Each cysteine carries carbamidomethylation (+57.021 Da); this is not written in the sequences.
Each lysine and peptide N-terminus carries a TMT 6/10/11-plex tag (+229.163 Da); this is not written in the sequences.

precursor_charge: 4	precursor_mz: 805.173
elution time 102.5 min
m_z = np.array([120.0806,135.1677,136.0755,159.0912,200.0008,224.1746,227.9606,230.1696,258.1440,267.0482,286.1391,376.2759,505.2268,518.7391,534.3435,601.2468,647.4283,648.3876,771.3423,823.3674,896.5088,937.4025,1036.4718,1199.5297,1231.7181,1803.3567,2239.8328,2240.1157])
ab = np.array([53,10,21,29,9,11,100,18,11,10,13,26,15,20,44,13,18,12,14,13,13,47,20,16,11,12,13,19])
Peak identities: 376.2759 -> y1, 534.3435 -> y3, 647.4283 -> y4, 505.2268 -> b2, 823.3674 -> b5, 937.4025 -> b6, 1036.4718 -> b7, 1199.5297 -> b8, 120.0806 -> imm F, 136.0755 -> imm Y, 159.0912 -> imm W, 230.1696 -> intact tag
Candidate sequences:
1) CDFNGNVYVVDNSLVTSWGTLLSAK | 0.90
Molecular formula: C138[13C]8H227N33[15N]2O44S; Calculated monoisotopic mass: 3216.6531 Da; Explained intensity: 52%; Bond coverage: 8 of 24; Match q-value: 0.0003; From protein: Apolipophorins (apolpp, Q9V496); Stretches of unproven order: C1-D2, F3-G5, V9-L21, S23-A24

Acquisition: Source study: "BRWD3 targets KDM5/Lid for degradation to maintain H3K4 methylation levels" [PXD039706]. Organism(s): Drosophila melanogaster. Sample conditions: material: embryos; time: 18-24 h after egg laying; extract: anti-HA immunoprecipitation; mixed conditions: BRWD3-HA IP and Oregon-R control IP, 3 replicates each. The peptides come from proteins digested with trypsin. Instrument = Orbitrap Fusion; fragmentation = HCD.